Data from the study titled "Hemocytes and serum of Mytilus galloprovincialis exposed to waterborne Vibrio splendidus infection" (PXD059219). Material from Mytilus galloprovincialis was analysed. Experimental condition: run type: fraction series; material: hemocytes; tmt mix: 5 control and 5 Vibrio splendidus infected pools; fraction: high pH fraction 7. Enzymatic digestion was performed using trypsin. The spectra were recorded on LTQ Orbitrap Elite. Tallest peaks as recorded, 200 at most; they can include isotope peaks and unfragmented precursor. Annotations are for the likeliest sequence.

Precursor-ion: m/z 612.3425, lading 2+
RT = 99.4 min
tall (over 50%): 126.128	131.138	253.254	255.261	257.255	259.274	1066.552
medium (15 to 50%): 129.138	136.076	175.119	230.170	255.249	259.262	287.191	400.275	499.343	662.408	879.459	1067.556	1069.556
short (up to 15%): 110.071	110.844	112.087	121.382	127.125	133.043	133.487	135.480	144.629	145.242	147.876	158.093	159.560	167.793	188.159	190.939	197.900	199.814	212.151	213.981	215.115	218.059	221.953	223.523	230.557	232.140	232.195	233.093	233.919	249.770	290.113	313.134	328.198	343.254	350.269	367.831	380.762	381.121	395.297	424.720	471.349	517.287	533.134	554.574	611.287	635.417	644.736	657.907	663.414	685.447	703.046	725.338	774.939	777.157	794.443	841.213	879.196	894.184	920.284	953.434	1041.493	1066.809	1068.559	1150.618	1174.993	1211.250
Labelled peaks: 175.119 is y1 +R; 232.140 is y2 +G; 725.338 is y6; 287.191 is b1 +(tmt)-G; 400.275 is b2 +L; 499.343 is b3 +V; 662.408 is b4 +Y; 879.459 is b6 +C(cam)G; 158.093 is y1-17; 215.115 is y2-17; 328.198 is y3-17; 471.349 is a3; 381.121 is int YC(cam)G; 112.087 is imm R-17; 133.043 is imm C(cam); 136.076 is imm Y; 230.170 is cleaved tag; 126.128 is reporter; 127.125 is reporter; 129.138 is reporter; 131.138 is reporter; 663.414 is b4 isotope
Proposed peptide: (tmt)-GLVYC(cam)GLGR
Reliability: 99%
Elemental formula: C51[13C]4H91N14[15N]O14S
Matched intensity: 34%
Cleavages seen: 7 of 8
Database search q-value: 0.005
From protein: PNPLA domain-containing protein (MGAL_10B089083, A0A8B6FL44)
Protein positions: 86-94
Organism: Mytilus galloprovincialis